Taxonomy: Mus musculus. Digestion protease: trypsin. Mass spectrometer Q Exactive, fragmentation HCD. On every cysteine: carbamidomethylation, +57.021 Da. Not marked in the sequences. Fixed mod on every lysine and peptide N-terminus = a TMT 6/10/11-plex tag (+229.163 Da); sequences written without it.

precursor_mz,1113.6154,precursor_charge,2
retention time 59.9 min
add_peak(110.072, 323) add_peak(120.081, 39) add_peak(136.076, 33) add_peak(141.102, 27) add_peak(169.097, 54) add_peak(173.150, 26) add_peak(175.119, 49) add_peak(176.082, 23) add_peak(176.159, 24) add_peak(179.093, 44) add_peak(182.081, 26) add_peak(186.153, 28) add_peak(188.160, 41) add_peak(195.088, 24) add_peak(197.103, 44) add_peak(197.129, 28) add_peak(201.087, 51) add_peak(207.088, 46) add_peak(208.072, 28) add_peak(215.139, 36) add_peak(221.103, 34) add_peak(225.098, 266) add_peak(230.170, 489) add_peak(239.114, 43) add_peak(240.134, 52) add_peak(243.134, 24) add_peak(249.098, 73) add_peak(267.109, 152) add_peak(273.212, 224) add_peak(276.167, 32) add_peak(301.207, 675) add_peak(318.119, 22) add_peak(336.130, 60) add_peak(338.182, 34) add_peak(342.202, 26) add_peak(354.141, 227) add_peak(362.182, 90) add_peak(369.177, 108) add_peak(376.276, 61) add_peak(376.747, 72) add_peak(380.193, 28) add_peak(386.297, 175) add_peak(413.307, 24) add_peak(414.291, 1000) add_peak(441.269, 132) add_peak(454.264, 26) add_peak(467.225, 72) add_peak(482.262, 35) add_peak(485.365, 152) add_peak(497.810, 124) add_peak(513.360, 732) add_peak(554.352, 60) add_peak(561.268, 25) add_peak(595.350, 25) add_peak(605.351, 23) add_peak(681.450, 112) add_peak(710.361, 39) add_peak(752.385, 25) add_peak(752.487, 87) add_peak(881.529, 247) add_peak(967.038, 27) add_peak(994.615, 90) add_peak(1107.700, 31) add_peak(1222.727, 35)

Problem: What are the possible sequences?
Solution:
1. ALVPAAELLDSGVISHELY (99%)

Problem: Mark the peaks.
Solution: 110.072 imm(H) | 136.076 imm(Y) | 141.102 int. PA-CO | 169.097 int. PA | 182.081 y1 | 197.103 int. SH-CO | 197.129 int. VP | 201.087 int. AE | 207.088 int. SH-H2O | 215.139 int. EL-CO | 225.098 int. SH | 230.170 tag ion | 239.114 int. HE-CO | 240.134 int. PAA | 243.134 int. EL | 249.098 int. HE-H2O | 267.109 int. HE | 273.212 a1 | 301.207 b1 | 336.130 int. SHE-H2O | 338.182 int. ISH | 342.202 int. LLD | 354.141 int. SHE | 362.182 int. HEL-H2O | 369.177 int. PAAE | 380.193 int. HEL | 386.297 a2 | 414.291 b2 | 467.225 int. ISHE | 482.262 int. PAAEL | 485.365 a3 | 513.360 b3 | 561.268 y4 | 681.450 b5 | 752.487 b6 | 881.529 b7 | 994.615 b8 | 1107.700 b9 | 1222.727 b10

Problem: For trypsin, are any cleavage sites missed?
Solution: None present.

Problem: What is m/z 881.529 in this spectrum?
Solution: Assignment for m/z 881.529: b7, i.e. the first 7 residues (ALVPAAE), charge 1+.

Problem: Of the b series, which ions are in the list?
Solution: b1, b2, b3, b5, b6, b7, b8, b9 and b10.